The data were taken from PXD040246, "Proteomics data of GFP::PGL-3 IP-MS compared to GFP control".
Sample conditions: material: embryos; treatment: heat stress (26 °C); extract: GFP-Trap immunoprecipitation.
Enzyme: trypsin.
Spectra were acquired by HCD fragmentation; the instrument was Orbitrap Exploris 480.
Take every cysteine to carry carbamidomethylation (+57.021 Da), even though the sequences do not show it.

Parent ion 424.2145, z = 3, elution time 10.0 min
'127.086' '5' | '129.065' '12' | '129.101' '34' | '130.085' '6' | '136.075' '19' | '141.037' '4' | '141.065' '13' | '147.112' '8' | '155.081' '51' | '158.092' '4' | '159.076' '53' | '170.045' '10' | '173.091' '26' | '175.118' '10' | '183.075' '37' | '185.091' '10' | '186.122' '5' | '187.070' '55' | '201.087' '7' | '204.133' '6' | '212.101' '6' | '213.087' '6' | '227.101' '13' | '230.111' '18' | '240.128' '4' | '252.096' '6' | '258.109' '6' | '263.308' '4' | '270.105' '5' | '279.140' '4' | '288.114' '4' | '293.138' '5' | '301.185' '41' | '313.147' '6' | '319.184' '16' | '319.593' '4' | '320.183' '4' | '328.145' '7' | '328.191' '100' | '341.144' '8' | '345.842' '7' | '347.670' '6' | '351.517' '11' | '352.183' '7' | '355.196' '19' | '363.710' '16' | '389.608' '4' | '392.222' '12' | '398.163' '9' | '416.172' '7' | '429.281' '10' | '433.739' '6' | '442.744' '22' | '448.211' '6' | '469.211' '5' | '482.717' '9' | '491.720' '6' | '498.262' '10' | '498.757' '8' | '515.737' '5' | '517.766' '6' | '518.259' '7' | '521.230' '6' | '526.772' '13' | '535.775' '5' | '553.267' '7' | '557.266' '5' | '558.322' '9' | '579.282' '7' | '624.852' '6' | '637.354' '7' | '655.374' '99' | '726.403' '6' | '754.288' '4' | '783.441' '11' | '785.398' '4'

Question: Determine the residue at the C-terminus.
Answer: Lysine, i.e. K.

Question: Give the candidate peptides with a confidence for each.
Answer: EAGETGAPEKPGK
Confidence: 0.99

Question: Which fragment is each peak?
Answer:
328.191: y6(2+)
655.374: y6
187.070: internal-GE
159.076: internal-TG
155.081: internal-PG
301.185: y3
183.075: b2-H2O
129.101: y1-H2O
173.091: a2
442.744: y9(2+)
355.196: y7-NH3(2+)
230.111: a3
319.184: y6-H2O(2+)
363.710: y7(2+)
141.065: internal-TG-H2O
227.101: internal-PE
526.772: y11-H2O(2+)
129.065: internal-AG
392.222: y8(2+)
783.441: y8
429.281: y4
498.262: y10-H2O(2+)
558.322: y5
498.757: y10-NH3(2+)
147.112: y1
201.087: b2
726.403: y7
433.739: y9-H2O(2+)
130.085: y1-NH3
258.109: b3
204.133: y2
535.775: y11(2+)
127.086: internal-PG-CO
186.122: y2-H2O

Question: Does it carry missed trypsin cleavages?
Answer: No missed sites.